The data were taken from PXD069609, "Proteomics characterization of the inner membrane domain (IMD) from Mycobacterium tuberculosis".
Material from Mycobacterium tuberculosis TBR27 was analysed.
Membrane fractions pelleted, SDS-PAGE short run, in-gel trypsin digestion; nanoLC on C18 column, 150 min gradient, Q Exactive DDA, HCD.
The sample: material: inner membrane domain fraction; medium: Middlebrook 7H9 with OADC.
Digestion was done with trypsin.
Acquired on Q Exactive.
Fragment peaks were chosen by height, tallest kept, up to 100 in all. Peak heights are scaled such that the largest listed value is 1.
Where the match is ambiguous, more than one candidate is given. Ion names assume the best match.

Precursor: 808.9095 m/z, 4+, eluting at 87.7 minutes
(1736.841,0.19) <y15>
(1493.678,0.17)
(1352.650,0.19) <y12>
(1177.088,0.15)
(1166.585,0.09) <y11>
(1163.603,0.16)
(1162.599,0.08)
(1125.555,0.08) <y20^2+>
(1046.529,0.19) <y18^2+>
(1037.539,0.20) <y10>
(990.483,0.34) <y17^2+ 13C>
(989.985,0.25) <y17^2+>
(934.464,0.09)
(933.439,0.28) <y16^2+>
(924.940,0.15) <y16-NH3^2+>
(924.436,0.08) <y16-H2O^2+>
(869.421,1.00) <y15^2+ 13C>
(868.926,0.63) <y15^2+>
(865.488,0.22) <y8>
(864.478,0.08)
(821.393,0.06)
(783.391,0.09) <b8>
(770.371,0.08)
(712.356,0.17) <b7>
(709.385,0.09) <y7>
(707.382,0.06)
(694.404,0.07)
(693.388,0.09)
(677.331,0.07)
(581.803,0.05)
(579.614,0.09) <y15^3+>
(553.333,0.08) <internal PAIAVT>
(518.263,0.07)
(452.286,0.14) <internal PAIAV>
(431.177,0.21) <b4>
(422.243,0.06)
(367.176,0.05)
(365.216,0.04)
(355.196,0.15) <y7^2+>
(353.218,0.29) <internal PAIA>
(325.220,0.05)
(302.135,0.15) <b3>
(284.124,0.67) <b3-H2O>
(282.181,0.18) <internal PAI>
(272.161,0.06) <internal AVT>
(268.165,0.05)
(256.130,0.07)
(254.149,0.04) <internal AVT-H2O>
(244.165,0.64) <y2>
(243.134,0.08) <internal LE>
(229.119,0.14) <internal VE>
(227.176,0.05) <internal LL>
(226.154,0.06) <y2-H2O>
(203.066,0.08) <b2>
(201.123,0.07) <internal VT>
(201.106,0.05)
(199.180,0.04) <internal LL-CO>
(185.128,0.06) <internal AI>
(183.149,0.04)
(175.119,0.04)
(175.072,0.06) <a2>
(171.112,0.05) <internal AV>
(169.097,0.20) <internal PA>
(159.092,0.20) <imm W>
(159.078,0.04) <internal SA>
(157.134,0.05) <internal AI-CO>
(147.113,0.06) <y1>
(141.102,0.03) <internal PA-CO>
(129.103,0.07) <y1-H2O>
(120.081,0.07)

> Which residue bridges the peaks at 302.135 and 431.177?
The gap comes to 129.042. The residue that fits is glutamate (E), residue mass 129.043.

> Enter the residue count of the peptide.
Residue count: 30.

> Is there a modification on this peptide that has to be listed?
No reportable modification.

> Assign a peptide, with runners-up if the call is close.
1) DSVEPAIAVTSALLEPTWWEGDRPPAAEPK | 0.99

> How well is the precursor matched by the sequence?
0.0 ppm, based on a calculated m/z of 808.9095.

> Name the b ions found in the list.
b2, b3, b4, b7 and b8.

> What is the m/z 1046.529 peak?
Peak at m/z 1046.529, assigned y18^2+: the last 18 residues (LLEPTWWEGDRPPAAEPK), charge 2+.

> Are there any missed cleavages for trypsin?
The peptide contains none.